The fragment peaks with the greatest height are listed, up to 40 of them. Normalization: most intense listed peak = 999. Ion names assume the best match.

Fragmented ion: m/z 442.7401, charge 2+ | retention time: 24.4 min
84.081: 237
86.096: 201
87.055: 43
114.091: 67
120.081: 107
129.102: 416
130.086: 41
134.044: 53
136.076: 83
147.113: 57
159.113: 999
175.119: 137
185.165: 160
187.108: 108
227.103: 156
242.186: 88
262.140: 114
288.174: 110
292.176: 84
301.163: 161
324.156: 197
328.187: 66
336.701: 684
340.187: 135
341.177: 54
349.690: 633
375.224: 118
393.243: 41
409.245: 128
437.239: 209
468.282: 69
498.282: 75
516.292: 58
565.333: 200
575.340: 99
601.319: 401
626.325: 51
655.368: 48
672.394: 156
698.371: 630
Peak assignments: 134.044 [y(1)]; 262.140 [y(2)]; 375.224 [y(3)]; 601.319 [y(5)]; 301.163 [y(5)(2+)]; 698.371 [y(6)]; 349.690 [y(6)(2+)]; 187.108 [b(2)]; 341.177 [y(6)-NH3(2+)]; 159.113 [a(2)]; 227.103 [internal PE]; 242.186 [internal IK]; 324.156 [internal PPE]; 340.187 [internal PEI]; 437.239 [internal PPEI]; 468.282 [internal PEIK]; 565.333 [internal PPEIK]; 84.081 [K-NH3 immonium]; 86.096 [L/I immonium]
Potential peptides:
* SVPPEIKD (confident)
Calculated mass: 883.4651 Da; Intensity explained: 64%; Backbone bonds with an ion: 5 of 7; Taxon: Pisum sativum

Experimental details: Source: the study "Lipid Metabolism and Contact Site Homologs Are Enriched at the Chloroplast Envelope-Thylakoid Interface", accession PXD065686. The sample is from Lathyrus oleraceus. Proteins were cut into peptides with trypsin. Measurements were performed with Orbitrap Eclipse as the instrument.